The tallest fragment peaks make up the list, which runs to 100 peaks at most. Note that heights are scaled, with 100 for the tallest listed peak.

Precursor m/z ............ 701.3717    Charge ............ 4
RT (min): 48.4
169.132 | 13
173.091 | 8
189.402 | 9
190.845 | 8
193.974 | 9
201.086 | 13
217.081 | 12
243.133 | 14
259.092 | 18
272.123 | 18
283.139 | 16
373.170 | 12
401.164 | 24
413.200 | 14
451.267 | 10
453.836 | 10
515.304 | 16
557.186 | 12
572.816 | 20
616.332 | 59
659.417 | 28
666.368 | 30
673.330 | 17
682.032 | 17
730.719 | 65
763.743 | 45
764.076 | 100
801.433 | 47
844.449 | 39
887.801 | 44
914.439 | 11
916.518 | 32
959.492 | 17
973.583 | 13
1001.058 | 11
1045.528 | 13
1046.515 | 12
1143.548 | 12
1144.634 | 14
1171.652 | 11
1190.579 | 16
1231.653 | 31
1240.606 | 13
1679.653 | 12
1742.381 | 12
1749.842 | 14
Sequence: AAEELVFREPTTGAVSDIEQATKIAR
Assignment confidence: 0.90
Formula: C121H200N34O42
Precursor error: +0.6 ppm
Matched intensity: 62%
Bond coverage: 10 of 25
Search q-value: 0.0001
From protein: ATP-dependent zinc metalloprotease FtsH (ftsH, I7GG40)
Organism: Mycolicibacterium smegmatis
Observed mass: 2801.458 Da
Order not fixed by the main ion series: A1-E3, F7-E9, P10-V15, E19-Q20, A21-R26
Interpreted peaks:
173.09: int(AT)
201.09: int(AE)
243.13: int(EL)
259.09: int(EE)
272.12: b3
373.17: a4
401.16: b4
515.30: y9^2+
572.82: y10^2+
616.33: y11^2+
659.42: y6
730.72: y20^3+
763.74: y21^3+
764.08: y21^3+ 13C
801.43: y22^3+
844.45: y23^3+
916.52: y8
1045.53: b9
1144.63: y10
1231.65: y11

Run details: The sample was obtained from Mycolicibacterium smegmatis. Experimental condition: material: cells; genotype: ApeB-FLAG; treatment: anhydrotetracycline induction; dose: 10 ng/mL anhydrotetracycline; time: stationary phase (24 h); medium: Middlebrook 7H9 with 0.2% glycerol and 0.05% Tween 80; extract: anti-FLAG immunoprecipitation eluate. The digest was prepared with trypsin. Peptides were fragmented with HCD and the spectra were recorded on Orbitrap Fusion Lumos.